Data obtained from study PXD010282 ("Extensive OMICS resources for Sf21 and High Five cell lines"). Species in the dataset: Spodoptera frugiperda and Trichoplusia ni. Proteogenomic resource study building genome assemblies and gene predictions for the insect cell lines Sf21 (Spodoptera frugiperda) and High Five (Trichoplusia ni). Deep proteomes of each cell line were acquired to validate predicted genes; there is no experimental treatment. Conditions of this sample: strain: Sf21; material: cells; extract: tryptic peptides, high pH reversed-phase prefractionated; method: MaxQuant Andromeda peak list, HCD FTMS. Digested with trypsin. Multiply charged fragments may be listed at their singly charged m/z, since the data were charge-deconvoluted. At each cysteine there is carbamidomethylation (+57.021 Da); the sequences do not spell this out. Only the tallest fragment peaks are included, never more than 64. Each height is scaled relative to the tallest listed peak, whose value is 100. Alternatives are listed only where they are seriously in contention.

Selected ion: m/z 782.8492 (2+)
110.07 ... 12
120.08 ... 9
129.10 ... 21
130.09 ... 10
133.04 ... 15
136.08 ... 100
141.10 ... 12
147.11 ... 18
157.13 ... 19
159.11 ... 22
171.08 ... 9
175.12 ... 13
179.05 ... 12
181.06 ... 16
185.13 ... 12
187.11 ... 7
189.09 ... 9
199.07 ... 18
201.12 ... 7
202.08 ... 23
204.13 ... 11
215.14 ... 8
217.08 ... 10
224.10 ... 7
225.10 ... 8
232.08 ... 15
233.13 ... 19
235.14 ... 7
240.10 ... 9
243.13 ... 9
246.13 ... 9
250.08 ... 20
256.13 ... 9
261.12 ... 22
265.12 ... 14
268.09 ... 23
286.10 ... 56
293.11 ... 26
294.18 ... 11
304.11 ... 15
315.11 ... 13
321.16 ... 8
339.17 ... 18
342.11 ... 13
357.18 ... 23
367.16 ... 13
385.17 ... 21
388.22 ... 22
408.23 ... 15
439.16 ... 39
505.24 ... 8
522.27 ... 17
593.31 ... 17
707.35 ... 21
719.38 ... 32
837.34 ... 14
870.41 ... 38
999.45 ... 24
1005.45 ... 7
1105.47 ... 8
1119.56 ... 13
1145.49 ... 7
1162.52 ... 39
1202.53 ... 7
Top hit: ESSVYEYNANNFK [almost certain]
Formula: C69H97N17O25
Calculated mass: 1563.6842 Da
Matched intensity: 50%
Bonds covered: 11 of 12
Neutral mass: 1563.684 Da
Peak labels:
110.07 ... 12 ?
120.08 ... 9 imm. F
129.10 ... 21 y1-H2O
130.09 ... 10 y1-NH3
133.04 ... 15 ?
136.08 ... 100 imm. Y
141.10 ... 12 ?
147.11 ... 18 y1
157.13 ... 19 ?
159.11 ... 22 SV-CO internal
171.08 ... 9 ?
175.12 ... 13 ?
179.05 ... 12 ?
181.06 ... 16 ?
185.13 ... 12 ?
187.11 ... 7 SV internal
189.09 ... 9 a2
199.07 ... 18 b2-H2O
201.12 ... 7 ?
202.08 ... 23 ?
204.13 ... 11 ?
215.14 ... 8 ?
217.08 ... 10 b2
224.10 ... 7 ?
225.10 ... 8 ?
232.08 ... 15 ?
233.13 ... 19 ?
235.14 ... 7 ?
240.10 ... 9 ?
243.13 ... 9 ?
246.13 ... 9 ?
250.08 ... 20 ?
256.13 ... 9 ?
261.12 ... 22 ?
265.12 ... 14 YE-CO internal
268.09 ... 23 ?
286.10 ... 56 b3-H2O
293.11 ... 26 YE internal
294.18 ... 11 y2
304.11 ... 15 b3
315.11 ... 13 ?
321.16 ... 8 ?
339.17 ... 18 ?
342.11 ... 13 ?
357.18 ... 23 ?
367.16 ... 13 ?
385.17 ... 21 b4-H2O
388.22 ... 22 ?
408.23 ... 15 y3
439.16 ... 39 ?
505.24 ... 8 y4-NH3
522.27 ... 17 y4
593.31 ... 17 y5
707.35 ... 21 y6
719.38 ... 32 ?
837.34 ... 14 ?
870.41 ... 38 y7
999.45 ... 24 y8
1005.45 ... 7 ?
1105.47 ... 8 ?
1119.56 ... 13 ?
1145.49 ... 7 y9-NH3
1162.52 ... 39 y9
1202.53 ... 7 ?